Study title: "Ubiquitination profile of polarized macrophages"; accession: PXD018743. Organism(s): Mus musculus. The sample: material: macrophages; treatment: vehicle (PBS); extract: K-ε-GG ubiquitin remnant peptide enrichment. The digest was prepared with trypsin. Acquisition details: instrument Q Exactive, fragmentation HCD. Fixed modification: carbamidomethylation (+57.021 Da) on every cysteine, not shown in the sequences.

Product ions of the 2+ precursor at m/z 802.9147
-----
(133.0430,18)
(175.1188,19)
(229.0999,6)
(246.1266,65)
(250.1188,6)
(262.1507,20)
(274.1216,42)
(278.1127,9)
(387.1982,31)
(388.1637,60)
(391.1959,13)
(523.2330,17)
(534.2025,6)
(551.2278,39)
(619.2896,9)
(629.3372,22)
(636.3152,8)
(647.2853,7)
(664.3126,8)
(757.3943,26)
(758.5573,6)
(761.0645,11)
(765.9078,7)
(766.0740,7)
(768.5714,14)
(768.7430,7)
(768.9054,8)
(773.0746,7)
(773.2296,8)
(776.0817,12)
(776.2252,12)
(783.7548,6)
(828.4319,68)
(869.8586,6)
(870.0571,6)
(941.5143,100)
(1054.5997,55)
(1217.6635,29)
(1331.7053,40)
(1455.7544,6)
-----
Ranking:
1. CLNYILAQK(+114.04)PDR (prob. 0.99)
Elemental formula: C69H113N21O21S
Share of listed intensity explained: 81%
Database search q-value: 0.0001
Precursor neutral mass: 1603.815 Da
Peaks accounted for:
mz,ion
133.0430,a1+
175.1188,y1+
246.1266,a2+
250.1188,int. NY-CO
274.1216,b2+
278.1127,int. NY
387.1982,y3+
388.1637,b3+
391.1959,int. LNY
523.2330,a4+
534.2025,b4-NH3+
551.2278,b4+
629.3372,y4+
636.3152,a5+
647.2853,b5-NH3+
664.3126,b5+
757.3943,y5+
828.4319,y6+
941.5143,y7+
1054.5997,y8+
1217.6635,y9+
1331.7053,y10+